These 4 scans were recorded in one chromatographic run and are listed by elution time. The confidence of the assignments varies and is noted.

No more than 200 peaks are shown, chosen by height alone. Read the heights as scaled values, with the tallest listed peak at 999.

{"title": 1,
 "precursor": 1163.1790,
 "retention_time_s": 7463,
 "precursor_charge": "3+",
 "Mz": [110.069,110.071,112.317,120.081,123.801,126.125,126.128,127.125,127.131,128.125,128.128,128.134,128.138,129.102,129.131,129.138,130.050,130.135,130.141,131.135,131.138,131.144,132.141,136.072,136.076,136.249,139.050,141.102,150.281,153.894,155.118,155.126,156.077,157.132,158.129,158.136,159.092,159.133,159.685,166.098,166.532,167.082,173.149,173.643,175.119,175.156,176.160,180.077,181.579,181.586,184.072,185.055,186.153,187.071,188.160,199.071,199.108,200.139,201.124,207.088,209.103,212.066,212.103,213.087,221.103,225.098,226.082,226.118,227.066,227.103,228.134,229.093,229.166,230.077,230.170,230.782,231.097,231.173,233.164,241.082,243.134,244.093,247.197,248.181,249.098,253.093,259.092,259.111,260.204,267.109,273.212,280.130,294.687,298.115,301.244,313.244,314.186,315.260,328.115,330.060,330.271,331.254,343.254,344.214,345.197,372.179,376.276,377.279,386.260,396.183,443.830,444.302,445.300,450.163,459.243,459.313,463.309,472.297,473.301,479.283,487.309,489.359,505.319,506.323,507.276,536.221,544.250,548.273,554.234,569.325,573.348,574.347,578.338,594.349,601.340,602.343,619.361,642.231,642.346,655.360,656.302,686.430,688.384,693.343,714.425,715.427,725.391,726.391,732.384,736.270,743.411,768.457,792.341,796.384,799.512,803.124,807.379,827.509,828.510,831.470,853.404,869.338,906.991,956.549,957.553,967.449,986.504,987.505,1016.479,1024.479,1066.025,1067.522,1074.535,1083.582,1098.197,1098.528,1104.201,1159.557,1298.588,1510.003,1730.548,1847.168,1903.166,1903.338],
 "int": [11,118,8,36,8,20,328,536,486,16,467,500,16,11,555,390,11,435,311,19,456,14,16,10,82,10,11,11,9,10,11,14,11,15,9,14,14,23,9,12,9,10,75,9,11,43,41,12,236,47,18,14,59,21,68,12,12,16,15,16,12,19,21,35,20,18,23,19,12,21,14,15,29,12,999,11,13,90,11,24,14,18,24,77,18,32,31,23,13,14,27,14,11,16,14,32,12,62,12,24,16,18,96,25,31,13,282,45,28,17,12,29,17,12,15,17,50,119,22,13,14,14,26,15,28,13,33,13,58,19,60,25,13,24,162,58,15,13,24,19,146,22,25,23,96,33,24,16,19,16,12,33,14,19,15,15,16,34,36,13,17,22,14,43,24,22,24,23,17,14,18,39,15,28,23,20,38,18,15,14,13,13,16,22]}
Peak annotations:
376.276,y1
463.309,y2
594.349,y3
725.391,y4
986.504,y6
343.254,b1
472.297,b2
601.340,b3
714.425,b4
827.509,b5
956.549,b6
445.300,y2-H2O
315.260,a1
444.302,a2
573.348,a3
686.430,a4
799.512,a5
372.179,int EEI
110.071,imm H
120.081,imm F
230.170,whole tag
126.125,tag reporter
126.128,tag reporter
127.125,tag reporter
127.131,tag reporter
128.125,tag reporter
128.128,tag reporter
128.134,tag reporter
128.138,tag reporter
129.131,tag reporter
129.138,tag reporter
130.135,tag reporter
130.141,tag reporter
131.135,tag reporter
131.138,tag reporter
131.144,tag reporter
132.141,tag reporter+i
231.173,whole tag+i
377.279,y1+i
473.301,b2+i
574.347,a3+i
602.343,b3+i
715.427,b4+i
726.391,y4+i
828.510,b5+i
957.553,b6+i
987.505,y6+i
Proposed peptide: [+229.1629]-LEEIIEENES[+79.9663]HTERT[+79.9663]EGDNFMMSK[+229.1629] isolated at M+1 (confidence 30%) / [+229.1629]-LEEIIEENESHT[+79.9663]ERT[+79.9663]EGDNFMMSK[+229.1629] isolated at M+1 (confidence 30%) / [+229.1629]-LEEIIEENES[+79.9663]HT[+79.9663]ERTEGDNFMMSK[+229.1629] isolated at M+1 (confidence 30%)
The peaks do not settle the modification site.

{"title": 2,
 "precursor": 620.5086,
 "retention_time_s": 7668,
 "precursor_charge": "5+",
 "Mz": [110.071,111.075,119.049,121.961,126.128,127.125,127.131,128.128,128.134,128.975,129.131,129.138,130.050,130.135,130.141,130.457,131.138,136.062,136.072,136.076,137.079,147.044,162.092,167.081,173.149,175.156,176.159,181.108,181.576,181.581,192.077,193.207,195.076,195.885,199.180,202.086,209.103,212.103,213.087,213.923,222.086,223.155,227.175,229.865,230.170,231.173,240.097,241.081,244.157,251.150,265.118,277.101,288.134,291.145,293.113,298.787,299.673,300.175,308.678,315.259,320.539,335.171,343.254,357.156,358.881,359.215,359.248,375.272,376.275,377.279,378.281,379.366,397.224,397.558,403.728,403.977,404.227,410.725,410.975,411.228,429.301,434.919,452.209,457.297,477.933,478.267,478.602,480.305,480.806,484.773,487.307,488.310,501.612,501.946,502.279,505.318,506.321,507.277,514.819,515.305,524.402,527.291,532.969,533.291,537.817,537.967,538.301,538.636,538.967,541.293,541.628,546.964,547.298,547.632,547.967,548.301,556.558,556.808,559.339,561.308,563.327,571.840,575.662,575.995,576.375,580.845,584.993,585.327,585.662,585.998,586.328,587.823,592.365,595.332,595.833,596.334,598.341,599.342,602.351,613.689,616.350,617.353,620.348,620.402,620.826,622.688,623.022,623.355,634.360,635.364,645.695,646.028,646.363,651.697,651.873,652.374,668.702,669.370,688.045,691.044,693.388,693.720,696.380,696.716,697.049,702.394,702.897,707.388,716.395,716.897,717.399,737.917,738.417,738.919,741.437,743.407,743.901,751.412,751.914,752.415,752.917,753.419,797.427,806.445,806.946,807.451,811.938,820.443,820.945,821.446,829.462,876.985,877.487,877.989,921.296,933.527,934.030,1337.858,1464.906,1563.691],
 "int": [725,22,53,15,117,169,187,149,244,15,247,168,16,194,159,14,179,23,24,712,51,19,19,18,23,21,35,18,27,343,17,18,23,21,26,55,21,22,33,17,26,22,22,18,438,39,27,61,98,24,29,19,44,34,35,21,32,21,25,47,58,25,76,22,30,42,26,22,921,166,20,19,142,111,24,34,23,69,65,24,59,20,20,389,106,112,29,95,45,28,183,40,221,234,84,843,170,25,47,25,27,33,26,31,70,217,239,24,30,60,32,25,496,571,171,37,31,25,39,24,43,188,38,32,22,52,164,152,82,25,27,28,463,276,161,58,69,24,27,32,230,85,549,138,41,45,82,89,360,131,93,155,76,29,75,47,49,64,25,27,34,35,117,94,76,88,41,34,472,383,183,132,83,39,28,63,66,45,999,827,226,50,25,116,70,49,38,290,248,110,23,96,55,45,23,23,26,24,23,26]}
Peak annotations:
376.275,y1
505.318,y2
634.360,y3
797.427,y4
480.305,b4(2+)
320.539,b4(3+)
537.817,b5(2+)
358.881,b5(3+)
595.332,b6(2+)
397.224,b6(3+)
651.873,b7(2+)
434.919,b7(3+)
716.395,b8(2+)
477.933,b8(3+)
751.914,b9(2+)
501.612,b9(3+)
820.443,b10(2+)
547.298,b10(3+)
876.985,b11(2+)
584.993,b11(3+)
933.527,b12(2+)
622.688,b12(3+)
359.248,y1-NH3
487.307,y2-H2O
244.157,y2-H2O(2+)
616.350,y3-H2O
308.678,y3-H2O(2+)
707.388,b8-H2O(2+)
743.407,b9-NH3(2+)
811.938,b10-NH3(2+)
181.108,int AH-CO
199.180,int LL-CO
209.103,int AH
223.155,int HL-CO
227.175,int LL
251.150,int HL
265.118,int TY
293.113,int YE
110.071,imm H
136.076,imm Y
230.170,whole tag
126.128,tag reporter
127.125,tag reporter
127.131,tag reporter
128.128,tag reporter
128.134,tag reporter
129.131,tag reporter
129.138,tag reporter
130.135,tag reporter
130.141,tag reporter
131.138,tag reporter
111.075,imm H+i
137.079,imm Y+i
231.173,whole tag+i
359.215,b5(3+)+i
377.279,y1+i
378.281,y1+2i
397.558,b6(3+)+i
478.267,b8(3+)+i
478.602,b8(3+)+2i
480.806,b4(2+)+i
488.310,y2-H2O+i
501.946,b9(3+)+i
502.279,b9(3+)+2i
506.321,y2+i
547.632,b10(3+)+i
547.967,b10(3+)+2i
548.301,b10(3+)+3i
585.327,b11(3+)+i
585.662,b11(3+)+2i
585.998,b11(3+)+3i
595.833,b6(2+)+i
596.334,b6(2+)+2i
617.353,y3-H2O+i
623.022,b12(3+)+i
623.355,b12(3+)+2i
635.364,y3+i
652.374,b7(2+)+i
716.897,b8(2+)+i
717.399,b8(2+)+2i
752.415,b9(2+)+i
752.917,b9(2+)+2i
753.419,b9(2+)+3i
820.945,b10(2+)+i
821.446,b10(2+)+2i
877.487,b11(2+)+i
877.989,b11(2+)+2i
934.030,b12(2+)+i
Proposed peptide: [+229.1629]-K[+229.1629]RTDDDIEAHLLS[+79.9663]S[+79.9663]TYEEK[+229.1629] isolated at M+1 (confidence 55%) / [+229.1629]-K[+229.1629]RTDDDIEAHLLS[+79.9663]ST[+79.9663]YEEK[+229.1629] isolated at M+1 (confidence 20%) / [+229.1629]-K[+229.1629]RTDDDIEAHLLSS[+79.9663]T[+79.9663]YEEK[+229.1629] isolated at M+1 (confidence 15%)
The peaks do not settle the modification site.

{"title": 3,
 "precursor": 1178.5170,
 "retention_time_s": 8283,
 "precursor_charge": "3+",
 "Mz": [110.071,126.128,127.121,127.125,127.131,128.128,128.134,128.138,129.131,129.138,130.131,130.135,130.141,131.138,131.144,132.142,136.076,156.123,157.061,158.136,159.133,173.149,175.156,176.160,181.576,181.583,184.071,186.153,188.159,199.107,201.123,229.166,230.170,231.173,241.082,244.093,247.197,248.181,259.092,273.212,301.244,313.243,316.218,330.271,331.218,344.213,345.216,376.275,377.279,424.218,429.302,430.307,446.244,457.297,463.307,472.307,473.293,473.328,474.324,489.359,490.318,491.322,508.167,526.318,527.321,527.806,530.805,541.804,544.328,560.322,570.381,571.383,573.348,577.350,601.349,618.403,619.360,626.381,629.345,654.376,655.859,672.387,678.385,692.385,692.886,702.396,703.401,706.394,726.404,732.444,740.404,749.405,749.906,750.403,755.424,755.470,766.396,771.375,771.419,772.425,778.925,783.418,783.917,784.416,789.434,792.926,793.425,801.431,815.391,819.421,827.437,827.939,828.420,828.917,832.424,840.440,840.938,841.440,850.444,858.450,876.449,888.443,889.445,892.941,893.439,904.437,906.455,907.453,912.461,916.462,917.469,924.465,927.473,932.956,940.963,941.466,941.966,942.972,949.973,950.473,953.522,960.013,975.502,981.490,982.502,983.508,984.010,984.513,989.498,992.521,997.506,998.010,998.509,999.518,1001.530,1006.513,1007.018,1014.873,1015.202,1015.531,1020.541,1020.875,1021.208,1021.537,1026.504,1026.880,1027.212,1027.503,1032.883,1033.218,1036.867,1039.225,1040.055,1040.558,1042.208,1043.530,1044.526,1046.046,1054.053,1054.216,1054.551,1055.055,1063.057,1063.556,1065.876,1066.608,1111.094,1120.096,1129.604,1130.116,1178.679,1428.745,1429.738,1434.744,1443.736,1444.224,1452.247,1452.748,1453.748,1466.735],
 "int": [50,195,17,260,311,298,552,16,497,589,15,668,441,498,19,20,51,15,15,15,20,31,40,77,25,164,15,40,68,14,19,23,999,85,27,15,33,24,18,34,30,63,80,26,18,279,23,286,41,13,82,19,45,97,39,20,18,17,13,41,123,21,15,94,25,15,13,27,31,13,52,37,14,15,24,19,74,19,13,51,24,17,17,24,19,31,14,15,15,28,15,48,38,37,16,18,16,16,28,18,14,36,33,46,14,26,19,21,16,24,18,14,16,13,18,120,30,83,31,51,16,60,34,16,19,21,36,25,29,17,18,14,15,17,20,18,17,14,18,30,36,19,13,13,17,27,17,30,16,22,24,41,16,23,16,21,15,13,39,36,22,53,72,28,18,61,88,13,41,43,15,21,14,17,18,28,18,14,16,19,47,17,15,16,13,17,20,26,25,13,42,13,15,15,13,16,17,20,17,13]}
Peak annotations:
376.275,y1
490.318,y2
619.360,y3
344.213,b1
457.297,b2
544.328,b3
672.387,b4
801.431,b5
472.307,y2-H2O
473.293,y2-NH3
601.349,y3-H2O
819.421,y5-H3PO4
526.318,b3-H2O
654.376,b4-H2O
783.418,b5-H2O
912.461,b6-H2O
1026.504,b7-H2O
692.385,b8-H2O(2+)
749.405,b9-H2O(2+)
792.926,b10-H3PO4(2+)
316.218,a1
429.302,a2
230.170,whole tag
126.128,tag reporter
127.121,tag reporter
127.125,tag reporter
127.131,tag reporter
128.128,tag reporter
128.134,tag reporter
128.138,tag reporter
129.131,tag reporter
129.138,tag reporter
130.131,tag reporter
130.135,tag reporter
130.141,tag reporter
131.138,tag reporter
131.144,tag reporter
132.142,tag reporter+i
231.173,whole tag+i
345.216,b1+i
377.279,y1+i
430.307,a2+i
491.322,y2+i
527.321,b3-H2O+i
692.886,b8-H2O(2+)+i
749.906,b9-H2O(2+)+i
750.403,b9-H2O(2+)+2i
793.425,b10-H3PO4(2+)+i
1027.503,b7-H2O+i
Proposed peptide: [+229.1629]-NLSQEENK[+229.1629]NS[+79.9663]NM[+15.9949]S[+79.9663]LLLS[+79.9663]S[+79.9663]MENK[+229.1629] (confidence 20%) / [+229.1629]-NLS[+79.9663]QEENK[+229.1629]NSNMS[+79.9663]LLLS[+79.9663]S[+79.9663]M[+15.9949]ENK[+229.1629] (confidence 5%)
The peaks do not settle the modification site.

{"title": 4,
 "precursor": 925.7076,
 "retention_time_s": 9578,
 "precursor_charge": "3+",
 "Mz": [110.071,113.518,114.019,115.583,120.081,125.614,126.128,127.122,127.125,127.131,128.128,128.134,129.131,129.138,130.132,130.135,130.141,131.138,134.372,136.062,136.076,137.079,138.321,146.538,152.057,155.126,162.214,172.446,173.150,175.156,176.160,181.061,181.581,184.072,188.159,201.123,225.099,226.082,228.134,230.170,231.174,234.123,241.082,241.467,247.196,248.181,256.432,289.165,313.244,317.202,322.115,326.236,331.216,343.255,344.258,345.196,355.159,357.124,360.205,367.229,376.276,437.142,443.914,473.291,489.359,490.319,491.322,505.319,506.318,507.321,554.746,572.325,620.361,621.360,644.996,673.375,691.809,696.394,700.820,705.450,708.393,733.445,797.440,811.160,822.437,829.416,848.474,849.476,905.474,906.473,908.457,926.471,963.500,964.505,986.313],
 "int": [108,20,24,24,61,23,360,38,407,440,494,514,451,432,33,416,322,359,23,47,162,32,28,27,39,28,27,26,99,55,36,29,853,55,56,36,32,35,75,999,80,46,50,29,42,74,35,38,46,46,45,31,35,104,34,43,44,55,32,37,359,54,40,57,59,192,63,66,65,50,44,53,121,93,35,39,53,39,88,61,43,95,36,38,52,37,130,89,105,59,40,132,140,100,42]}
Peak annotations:
376.276,y1
490.319,y2
708.393,y4
822.437,y5
343.255,b1
620.361,b3
733.445,b4
848.474,b5
963.500,b6
473.291,y2-NH3
905.474,y6-CH4SO
705.450,a4
136.076,imm Y
230.170,whole tag
126.128,tag reporter
127.122,tag reporter
127.125,tag reporter
127.131,tag reporter
128.128,tag reporter
128.134,tag reporter
129.131,tag reporter
129.138,tag reporter
130.132,tag reporter
130.135,tag reporter
130.141,tag reporter
131.138,tag reporter
137.079,imm Y+i
231.174,whole tag+i
344.258,b1+i
491.322,y2+i
621.360,b3+i
849.476,b5+i
906.473,y6-CH4SO+i
964.505,b6+i
Proposed peptide: [+229.1629]-LYNLDDS[+79.9663]S[+79.9663]S[+79.9663]NDIM[+15.9949]NSMNK[+229.1629] (confidence 90%)
PTMs: a TMT 6/10/11-plex tag on the N-terminus, phosphorylation on S7, phosphorylation on S8, phosphorylation on S9, oxidation on M13 and a TMT 6/10/11-plex tag on K18
Molecular formula: C99[13C]8H176N25[15N]2O48P3S2
Theoretical neutral mass: 2774.1024 Da
Precursor mass error: -0.5 ppm

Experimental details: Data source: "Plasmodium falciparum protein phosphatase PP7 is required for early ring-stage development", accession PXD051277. Species of origin: Plasmodium falciparum 3D7. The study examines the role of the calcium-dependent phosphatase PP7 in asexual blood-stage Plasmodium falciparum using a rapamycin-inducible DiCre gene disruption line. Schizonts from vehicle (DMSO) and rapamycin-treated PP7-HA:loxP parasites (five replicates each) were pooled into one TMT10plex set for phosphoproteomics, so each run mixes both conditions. Sample details: strain: 3D7 DiCre PP7-HA:loxP; material: schizonts (saponin-lysed parasite pellet); medium: RPMI 1640 with Albumax II in human erythrocytes; extract: SMOAC phosphopeptide enrichment, basic reversed-phase fractionation; tmt channels: vehicle (DMSO) vs rapamycin-induced PP7 disruption, 5 each; fraction: fraction 4. The peptides come from proteins digested with trypsin. The peptide ions were fragmented by HCD; the mass spectrometer was Orbitrap Eclipse.